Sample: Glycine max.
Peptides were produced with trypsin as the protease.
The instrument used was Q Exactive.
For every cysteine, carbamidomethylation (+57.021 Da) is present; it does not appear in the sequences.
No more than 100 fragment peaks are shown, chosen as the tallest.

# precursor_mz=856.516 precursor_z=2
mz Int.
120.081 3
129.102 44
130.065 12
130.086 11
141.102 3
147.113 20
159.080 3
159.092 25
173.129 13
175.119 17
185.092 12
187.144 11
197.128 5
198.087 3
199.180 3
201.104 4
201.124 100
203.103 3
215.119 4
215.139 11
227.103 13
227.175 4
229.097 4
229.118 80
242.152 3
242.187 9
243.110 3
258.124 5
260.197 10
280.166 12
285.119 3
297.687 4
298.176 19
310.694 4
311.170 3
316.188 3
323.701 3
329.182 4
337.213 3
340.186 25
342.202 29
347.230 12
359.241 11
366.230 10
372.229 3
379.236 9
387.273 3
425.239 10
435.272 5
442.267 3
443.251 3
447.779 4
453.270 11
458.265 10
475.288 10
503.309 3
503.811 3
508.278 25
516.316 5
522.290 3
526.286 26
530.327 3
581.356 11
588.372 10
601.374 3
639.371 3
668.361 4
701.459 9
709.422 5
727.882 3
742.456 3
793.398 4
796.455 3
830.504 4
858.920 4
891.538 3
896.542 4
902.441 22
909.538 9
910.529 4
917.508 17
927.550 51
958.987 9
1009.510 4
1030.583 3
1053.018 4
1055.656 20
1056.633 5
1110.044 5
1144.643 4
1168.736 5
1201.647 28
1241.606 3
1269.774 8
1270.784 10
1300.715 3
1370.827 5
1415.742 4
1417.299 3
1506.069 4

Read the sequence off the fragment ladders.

The precursor appears at m/z 856.516 with charge 2+; its neutral mass is 1711.017 Da.

y-ion ladder, read starting at the C-terminus, from H2O plus a proton (19.018):
y1 147.113: +128.095 = K
y2 260.197: +113.084 = L/I
y3 347.230: +87.033 = S
y4 475.288: +128.058 = Q
y5 588.372: +113.084 = L/I
y6 701.459: +113.087 = L/I
y7 830.504: +129.045 = E
y8 927.550: +97.046 = P
y9 1055.656: +128.106 = K
y10 1168.736: +113.080 = L/I
y11 1269.774: +101.038 = T
y12 1370.827: +101.053 = T
Taking the last y ion from MH+ leaves 341.20 = unidentified residues

The b series is read from the N-terminus and starts from a proton (1.007):
b2 229.118: +228.111 = possibly D + L/I, or E + V, or M + P
b3 342.202: +113.084 = L/I
b4 443.251: +101.049 = T

Reading, N- to C-terminus: [228.111 Da]LTTLKPELLQSLK (unresolved stretches are given as masses). L = Leu or Ile.

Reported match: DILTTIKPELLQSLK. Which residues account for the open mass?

228.111: DI, 228.111 by calculation
Calculated mass 1711.013 Da; observed 1711.017 Da.

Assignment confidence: 99%
Fragment assignments:
y1 +K: 147.11
y2 +L: 260.20
y3 +S: 347.23
y4 +Q: 475.29
y5 +L: 588.37
y6 +L: 701.46
y7 +E: 830.50
y8 +P: 927.55
y9 +K: 1055.66
y10 +I: 1168.74
y11 +T: 1269.77
y12 +T: 1370.83
y13 2+ +L: 742.46
b2 +DI: 229.12
b3 +L: 342.20
b4 +T: 443.25
y1-H2O: 129.10
y1-NH3: 130.09
y2-H2O: 242.19
y4-NH3: 458.27
y8-H2O: 909.54
y8-NH3: 910.53
b4-H2O: 425.24
b5-H2O: 526.29
b6-H2O: 639.37
a2: 201.12
TT-H2O internal: 185.09
LT-CO internal: 187.14
LT-H2O internal: 197.13
IL-CO internal: 199.18
TT internal: 203.10
LT internal: 215.14
PE internal: 227.10
IL internal: 227.18
LQ internal: 242.15
LTT-H2O internal: 298.18
LQS-H2O internal: 311.17
LTT internal: 316.19
LQS internal: 329.18
PEL internal: 340.19
LLQS internal: 442.27
PELL internal: 453.27
PELLQS internal: 668.36
y11 isotope: 1270.78